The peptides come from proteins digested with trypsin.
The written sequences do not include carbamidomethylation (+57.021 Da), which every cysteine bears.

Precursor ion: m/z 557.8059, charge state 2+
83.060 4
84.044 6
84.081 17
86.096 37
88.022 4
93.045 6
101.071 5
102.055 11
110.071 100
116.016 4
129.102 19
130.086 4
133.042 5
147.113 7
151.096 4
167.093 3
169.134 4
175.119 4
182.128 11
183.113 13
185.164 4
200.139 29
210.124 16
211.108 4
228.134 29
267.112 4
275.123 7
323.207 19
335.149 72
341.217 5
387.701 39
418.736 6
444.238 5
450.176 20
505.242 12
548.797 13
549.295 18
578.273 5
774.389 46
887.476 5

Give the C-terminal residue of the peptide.
Arginine, R.

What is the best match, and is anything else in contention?
1) QVLPVKN(+0.98)CR [0.99]

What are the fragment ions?
84.044 Imm-Q-NH3, 84.081 Imm-K-NH3, 86.096 Imm-L/I, 101.071 a1, 133.042 Imm-C(cam), 175.119 y1, 200.139 a2, 210.124 b2-H2O, 211.108 b2-NH3, 228.134 b2, 323.207 b3-H2O, 335.149 y2, 341.217 b3, 387.701 y6++, 444.238 y7++, 450.176 y3, 548.797 precursor-H2O++, 549.295 precursor-NH3++, 578.273 y4, 774.389 y6, 887.476 y7

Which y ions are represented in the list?
y1, y2, y3, y4, y6 and y7.

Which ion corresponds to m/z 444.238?
Assignment for m/z 444.238: y7++, i.e. the last 7 residues (LPVKNCR), charge 2+.

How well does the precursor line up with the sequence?
The expected m/z is 557.8055, making the error +0.7 ppm.

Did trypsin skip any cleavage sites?
1 found, after K6.